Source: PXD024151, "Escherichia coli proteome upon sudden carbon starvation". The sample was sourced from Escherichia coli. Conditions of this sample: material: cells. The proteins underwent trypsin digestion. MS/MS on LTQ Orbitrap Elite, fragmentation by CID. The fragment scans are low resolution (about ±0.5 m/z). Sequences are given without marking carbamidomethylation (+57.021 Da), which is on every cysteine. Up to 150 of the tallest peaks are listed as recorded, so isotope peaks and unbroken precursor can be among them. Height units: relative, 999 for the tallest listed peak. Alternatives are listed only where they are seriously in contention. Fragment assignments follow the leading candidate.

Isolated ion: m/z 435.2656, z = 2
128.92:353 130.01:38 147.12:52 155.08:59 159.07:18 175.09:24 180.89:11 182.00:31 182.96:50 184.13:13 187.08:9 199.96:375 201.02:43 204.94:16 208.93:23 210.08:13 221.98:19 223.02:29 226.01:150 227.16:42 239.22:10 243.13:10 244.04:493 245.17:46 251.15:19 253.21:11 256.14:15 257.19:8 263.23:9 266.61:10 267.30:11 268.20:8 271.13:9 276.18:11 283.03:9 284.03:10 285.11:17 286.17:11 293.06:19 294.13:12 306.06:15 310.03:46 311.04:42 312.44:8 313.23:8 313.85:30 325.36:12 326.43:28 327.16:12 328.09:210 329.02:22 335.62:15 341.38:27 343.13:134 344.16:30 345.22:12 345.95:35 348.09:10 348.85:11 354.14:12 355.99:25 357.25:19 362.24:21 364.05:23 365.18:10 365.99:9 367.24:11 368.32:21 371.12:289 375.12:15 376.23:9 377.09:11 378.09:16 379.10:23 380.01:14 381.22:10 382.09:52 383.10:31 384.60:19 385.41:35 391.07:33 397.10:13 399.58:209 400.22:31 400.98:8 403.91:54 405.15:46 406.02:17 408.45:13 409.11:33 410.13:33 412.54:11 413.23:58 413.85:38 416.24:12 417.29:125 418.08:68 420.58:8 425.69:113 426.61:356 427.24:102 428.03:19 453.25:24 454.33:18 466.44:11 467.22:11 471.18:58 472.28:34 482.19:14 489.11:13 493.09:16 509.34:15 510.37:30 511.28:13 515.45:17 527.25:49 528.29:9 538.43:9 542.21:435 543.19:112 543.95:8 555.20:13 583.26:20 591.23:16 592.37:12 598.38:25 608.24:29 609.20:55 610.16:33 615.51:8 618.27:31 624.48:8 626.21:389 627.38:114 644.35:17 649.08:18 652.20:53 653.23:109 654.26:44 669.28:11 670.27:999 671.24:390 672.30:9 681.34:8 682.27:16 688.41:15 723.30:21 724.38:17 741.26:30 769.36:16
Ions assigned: 128.92 = y1-H2O | 147.12 = y1 | 182.00 = b2-H2O | 182.96 = b2-NH3 | 199.96 = b2 | 226.01 = y2-H2O | 244.04 = y2 | 310.03 = b3-H2O | 328.09 = b3 | 343.13 = y3 | 371.12 = a4 | 382.09 = b4-NH3 | 399.58 = y7²⁺ | 426.61 = p-H2O²⁺ | 427.24 = p-NH3²⁺ | 471.18 = y4 | 527.25 = b5 | 528.29 = b5 13C | 542.21 = y5 | 543.19 = y5 13C | 608.24 = b6-H2O | 609.20 = b6-NH3 | 626.21 = b6 | 627.38 = b6 13C | 653.23 = y6-NH3 | 654.26 = y6-NH3 13C | 670.27 = y6 | 671.24 = y6 13C | 723.30 = b7
Best match: AKQAQVPK (98%)
Modifications: none; Molecular formula: C38H68N12O11; Calculated monoisotopic mass: 868.5131 Da; Bond coverage: 7 of 7; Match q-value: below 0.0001; From protein: Probable transcriptional regulatory protein YeeN (yeeN, Q8X8V5); Residues: 54-61; Residues the ladder does not order: none